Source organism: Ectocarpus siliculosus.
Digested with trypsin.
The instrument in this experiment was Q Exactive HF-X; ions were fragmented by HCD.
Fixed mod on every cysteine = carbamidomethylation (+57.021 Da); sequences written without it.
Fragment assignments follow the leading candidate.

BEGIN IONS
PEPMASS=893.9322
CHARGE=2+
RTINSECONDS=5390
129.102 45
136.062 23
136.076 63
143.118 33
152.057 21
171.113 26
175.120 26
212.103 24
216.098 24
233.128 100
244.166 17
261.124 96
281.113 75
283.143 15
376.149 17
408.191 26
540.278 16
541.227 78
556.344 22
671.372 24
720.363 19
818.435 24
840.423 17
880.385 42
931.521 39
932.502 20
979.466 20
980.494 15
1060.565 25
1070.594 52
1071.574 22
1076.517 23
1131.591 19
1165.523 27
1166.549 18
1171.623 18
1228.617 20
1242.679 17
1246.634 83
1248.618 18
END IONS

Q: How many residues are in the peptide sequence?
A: It contains 16 residues.

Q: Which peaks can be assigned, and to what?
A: 281.113 = y2 | 541.227 = y4 | 171.113 = b2 | 556.344 = b6 | 671.372 = b7 | 818.435 = b8 | 931.521 = b9 | 1060.565 = b10 | 1131.591 = b11 | 1246.634 = b12 | 1228.617 = b12-H2O | 143.118 = a2 | 233.128 = internal-PY-CO | 261.124 = internal-PY | 376.149 = internal-DPY | 408.191 = internal-PYF | 136.076 = Imm-Y

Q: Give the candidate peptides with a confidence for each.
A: GLSGKLDFLEADPYFD - almost certain

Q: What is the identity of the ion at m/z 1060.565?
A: That's b10 at m/z 1060.565, in other words the first 10 residues (GLSGKLDFLE), charge 1+.